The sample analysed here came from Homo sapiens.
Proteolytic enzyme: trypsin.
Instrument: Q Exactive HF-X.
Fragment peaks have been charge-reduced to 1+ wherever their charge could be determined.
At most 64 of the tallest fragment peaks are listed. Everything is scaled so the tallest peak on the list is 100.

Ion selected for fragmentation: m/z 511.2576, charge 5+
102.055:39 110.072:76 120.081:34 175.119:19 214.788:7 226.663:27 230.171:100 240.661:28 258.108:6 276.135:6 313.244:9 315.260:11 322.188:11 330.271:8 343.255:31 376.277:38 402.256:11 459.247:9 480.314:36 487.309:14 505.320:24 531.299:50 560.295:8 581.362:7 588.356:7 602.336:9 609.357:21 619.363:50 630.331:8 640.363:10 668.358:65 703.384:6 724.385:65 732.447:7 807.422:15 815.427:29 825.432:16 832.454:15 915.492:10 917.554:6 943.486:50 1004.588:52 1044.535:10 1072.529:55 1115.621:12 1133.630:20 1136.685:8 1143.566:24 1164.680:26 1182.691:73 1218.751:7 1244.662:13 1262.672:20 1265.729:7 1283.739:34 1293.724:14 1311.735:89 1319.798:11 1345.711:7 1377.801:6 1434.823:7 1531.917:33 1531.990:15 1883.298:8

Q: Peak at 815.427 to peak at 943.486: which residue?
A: The peaks are 128.059 apart, matching glutamine (Q) with residue mass 128.059.

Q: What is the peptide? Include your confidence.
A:
1. (+229.16)-TAEHFQEAM(+15.99)EESK(+229.16)THFR 99%

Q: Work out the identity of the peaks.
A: 230.171 (cleaved tag); 110.072 (imm H); 668.358 (b4); 1072.529 (b7); 1004.588 (y6); 531.299 (b3); 943.486 (b6); 102.055 (imm E); 120.081 (imm F); 815.427 (b5); 1143.566 (b8); 1262.672 (y8); 1133.630 (y7); 175.119 (y1); 1244.662 (y8-H2O); 1115.621 (y7-H2O); 402.256 (b2); 322.188 (y2); 640.363 (a4); 1044.535 (a7); 915.492 (a6); 459.247 (y3); 560.295 (y4); 1345.711 (y9-CH4SO); 917.554 (y5); 703.384 (internal EESK(+229.16))

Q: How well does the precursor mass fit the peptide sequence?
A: The m/z should be 511.2579 in theory, so the error is -0.6 ppm.